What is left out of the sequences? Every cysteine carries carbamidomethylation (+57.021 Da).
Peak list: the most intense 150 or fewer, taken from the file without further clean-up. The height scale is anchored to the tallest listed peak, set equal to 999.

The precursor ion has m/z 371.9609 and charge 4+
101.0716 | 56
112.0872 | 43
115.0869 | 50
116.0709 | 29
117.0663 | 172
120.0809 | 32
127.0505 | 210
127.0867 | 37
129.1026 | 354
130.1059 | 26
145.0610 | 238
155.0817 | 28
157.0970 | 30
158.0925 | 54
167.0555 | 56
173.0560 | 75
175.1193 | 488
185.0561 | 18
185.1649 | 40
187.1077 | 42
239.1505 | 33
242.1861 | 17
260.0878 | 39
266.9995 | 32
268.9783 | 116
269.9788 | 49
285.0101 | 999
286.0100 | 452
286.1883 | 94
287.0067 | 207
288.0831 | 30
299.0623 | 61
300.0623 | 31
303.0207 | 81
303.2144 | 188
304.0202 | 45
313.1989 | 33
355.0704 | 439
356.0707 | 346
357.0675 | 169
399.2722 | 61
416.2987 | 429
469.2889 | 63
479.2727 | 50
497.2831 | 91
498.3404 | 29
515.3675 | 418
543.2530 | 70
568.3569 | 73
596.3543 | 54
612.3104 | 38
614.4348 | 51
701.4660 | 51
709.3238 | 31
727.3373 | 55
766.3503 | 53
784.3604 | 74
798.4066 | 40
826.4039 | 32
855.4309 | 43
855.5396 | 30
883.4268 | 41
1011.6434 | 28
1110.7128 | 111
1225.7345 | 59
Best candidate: SGDDVRGPSVVLKR (firm, 99%)
Formula: C62H109N21O21
Calculated mass: 1483.8107 Da
Precursor error: +2.6 ppm
Matched intensity: 42%
Bond coverage: 11 of 13
From protein: Collagen alpha-3(VI) chain (COL6A3, A0A5F5PTP6)
Location: 1250-1263
Organism: Equus caballus
Measured neutral mass: 1483.814 Da
Annotated peaks: 175.1193 (y1); 303.2144 (y2); 416.2987 (y3); 515.3675 (y4); 614.4348 (y5); 701.4660 (y6); 855.5396 (y8); 1011.6434 (y9); 1110.7128 (y10); 1225.7345 (y11); 145.0610 (b2); 260.0878 (b3); 784.3604 (b8); 158.0925 (y1-NH3); 286.1883 (y2-NH3); 399.2722 (y3-NH3); 498.3404 (y4-NH3); 127.0505 (b2-H2O); 766.3503 (b8-H2O); 117.0663 (a2); 127.0867 (internal-GP-CO); 155.0817 (internal-GP); 173.0560 (internal-GD); 187.1077 (internal-SV); 242.1861 (internal-LK); 288.0831 (internal-GDD); 313.1989 (internal-VRG); 112.0872 (imm R-NH3)

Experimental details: Species: Equus caballus. Conditions of this sample: material: superficial digital flexor tendon fascicles; time: 1-2 years. The digest was prepared with trypsin. Note that the instrument was Q Exactive.